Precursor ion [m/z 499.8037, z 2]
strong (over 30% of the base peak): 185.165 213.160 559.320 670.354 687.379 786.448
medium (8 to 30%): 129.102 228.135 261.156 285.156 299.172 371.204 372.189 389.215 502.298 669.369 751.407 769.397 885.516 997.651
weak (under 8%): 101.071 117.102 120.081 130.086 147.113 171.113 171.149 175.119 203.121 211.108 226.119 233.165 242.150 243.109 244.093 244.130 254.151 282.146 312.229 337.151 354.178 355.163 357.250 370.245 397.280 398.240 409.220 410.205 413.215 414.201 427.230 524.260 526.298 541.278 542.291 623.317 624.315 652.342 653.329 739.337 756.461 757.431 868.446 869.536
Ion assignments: 147.113 is y(1)+ +K, 261.156 is y(2)+ +N, 389.215 is y(3)+ +Q, 502.298 is y(4)+ +L, 559.320 is y(5)+ +G, 687.379 is y(6)+ +Q, 786.448 is y(7)+ +V, 885.516 is y(8)+ +V, 213.160 is b(2)+ +LV, 312.229 is b(3)+ +V, 129.102 is y(1)-H2O+, 130.086 is y(1)-NH3+, 244.130 is y(2)-NH3+, 371.204 is y(3)-H2O+, 372.189 is y(3)-NH3+, 542.291 is y(5)-NH3+, 670.354 is y(6)-NH3+, 185.165 is a(2)+, 171.113 is GL internal, 228.135 is VQ internal, 242.150 is LQ internal, 243.109 is QN internal, 285.156 is VQG internal, 299.172 is QGL internal, 398.240 is VQGL internal, 413.215 is GLQN internal, 427.230 is QGLQ internal, 101.071 is imm. Q
Potential peptides:
1) LVVQGLQNK, 99%
Elemental formula: C44H79N13O13
Calculated monoisotopic mass: 997.5920 Da
Precursor mass error: +0.8 ppm
Explained intensity: 78%
Bond coverage: 8 of 8
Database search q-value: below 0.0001
From protein: Dynein regulatory complex subunit 4 (g.20237, A0A1B6FRT5)
Observed mass: 997.593 Da
Order not shown by the fragments: none

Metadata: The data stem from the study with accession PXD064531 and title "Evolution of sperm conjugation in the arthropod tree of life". Recorded for this sample: organism: Cuerna striata; material: spermatostyles (pooled from several males); extract: SDS-PAGE gel slice, in-gel tryptic digest; fraction: gel slice 3. Proteolytic enzyme: trypsin. Instrument | Orbitrap Fusion Lumos.